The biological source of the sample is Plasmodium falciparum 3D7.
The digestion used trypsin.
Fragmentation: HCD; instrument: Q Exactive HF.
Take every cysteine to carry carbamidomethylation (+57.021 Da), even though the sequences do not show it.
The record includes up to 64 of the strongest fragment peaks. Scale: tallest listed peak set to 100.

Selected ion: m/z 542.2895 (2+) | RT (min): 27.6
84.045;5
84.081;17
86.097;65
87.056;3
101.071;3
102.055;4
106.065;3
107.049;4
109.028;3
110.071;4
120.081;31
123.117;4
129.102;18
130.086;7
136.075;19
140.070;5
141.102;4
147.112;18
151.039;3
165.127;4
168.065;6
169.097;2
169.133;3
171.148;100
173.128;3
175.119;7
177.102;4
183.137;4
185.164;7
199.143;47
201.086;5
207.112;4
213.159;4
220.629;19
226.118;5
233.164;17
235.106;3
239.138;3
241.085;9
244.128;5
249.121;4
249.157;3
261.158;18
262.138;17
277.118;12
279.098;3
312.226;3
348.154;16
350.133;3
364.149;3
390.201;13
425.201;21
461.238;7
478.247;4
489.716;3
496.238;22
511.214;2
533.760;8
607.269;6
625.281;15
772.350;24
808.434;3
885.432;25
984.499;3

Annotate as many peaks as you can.
  147.112 y1+
  262.138 y2+
  425.201 y3+
  496.238 y4+
  625.281 y5+
  772.350 y6+
  885.432 y7+
  984.499 y8+
  199.143 b2+
  312.226 b3+
  129.102 y1-H2O+
  130.086 y1-NH3+
  244.128 y2-H2O+
  607.269 y5-H2O+
  171.148 a2+
  185.164 internal VL-CO
  201.086 internal EA
  207.112 internal AY-CO
  213.159 internal VL
  233.164 internal LF-CO
  235.106 internal AY
  249.121 internal FE-CO
  261.158 internal LF
  277.118 internal FE
  279.098 internal YD
  348.154 internal FEA
  350.133 internal AYD
  364.149 internal EAY
  390.201 internal LFE
  461.238 internal LFEA
  511.214 internal FEAY
  84.045 immonium E-H2O
  84.081 immonium K-NH3
  86.097 immonium L/I
  102.055 immonium E
  120.081 immonium F
  136.075 immonium Y

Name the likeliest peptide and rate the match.
VVLFEAYDK, probability 0.99

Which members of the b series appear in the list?
b2 and b3.

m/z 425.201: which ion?
That's y3+ at m/z 425.201, in other words the last 3 residues (YDK), charge 1+.

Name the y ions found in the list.
y1, y2, y3, y4, y5, y6, y7 and y8.